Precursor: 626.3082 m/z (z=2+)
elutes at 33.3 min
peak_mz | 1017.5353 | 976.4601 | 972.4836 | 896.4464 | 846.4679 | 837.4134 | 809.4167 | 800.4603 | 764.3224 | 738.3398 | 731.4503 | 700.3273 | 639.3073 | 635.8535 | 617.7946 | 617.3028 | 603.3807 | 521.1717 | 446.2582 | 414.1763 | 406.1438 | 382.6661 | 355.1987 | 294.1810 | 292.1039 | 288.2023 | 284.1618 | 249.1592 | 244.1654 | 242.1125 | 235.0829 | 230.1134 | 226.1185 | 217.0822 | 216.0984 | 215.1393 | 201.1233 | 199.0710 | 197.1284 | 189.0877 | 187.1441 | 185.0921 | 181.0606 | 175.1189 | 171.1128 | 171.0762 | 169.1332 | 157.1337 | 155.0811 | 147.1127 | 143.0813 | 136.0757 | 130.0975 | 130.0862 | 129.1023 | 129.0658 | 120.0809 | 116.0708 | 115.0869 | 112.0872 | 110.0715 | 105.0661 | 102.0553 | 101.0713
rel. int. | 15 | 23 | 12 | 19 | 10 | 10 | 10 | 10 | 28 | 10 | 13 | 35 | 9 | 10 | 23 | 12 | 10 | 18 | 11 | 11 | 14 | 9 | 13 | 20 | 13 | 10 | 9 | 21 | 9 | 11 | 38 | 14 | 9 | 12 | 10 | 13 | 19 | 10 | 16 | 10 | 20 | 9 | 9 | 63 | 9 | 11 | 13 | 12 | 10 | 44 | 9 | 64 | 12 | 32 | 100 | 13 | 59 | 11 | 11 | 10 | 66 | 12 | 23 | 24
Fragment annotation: {"101.0713": "immonium Q", "110.0715": "immonium H", "112.0872": "immonium R-NH3", "175.1189": "y_1", "235.0829": "b_2", "288.2023": "y_2", "292.1039": "b_3", "406.1438": "b_4", "521.1717": "b_5", "603.3807": "y_5", "617.3028": "precursor-H2O++", "617.7946": "precursor-NH3++", "731.4503": "y_6", "846.4679": "y_7", "1017.5353": "y_9"}
Likeliest peptide: HN[Ammonia-loss]GNDQTTLLR, probability 0.75

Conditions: The sample was taken from Drosophila melanogaster. The proteins had been digested by trypsin. Tandem mass spectra were obtained on Q Exactive by means of HCD fragmentation.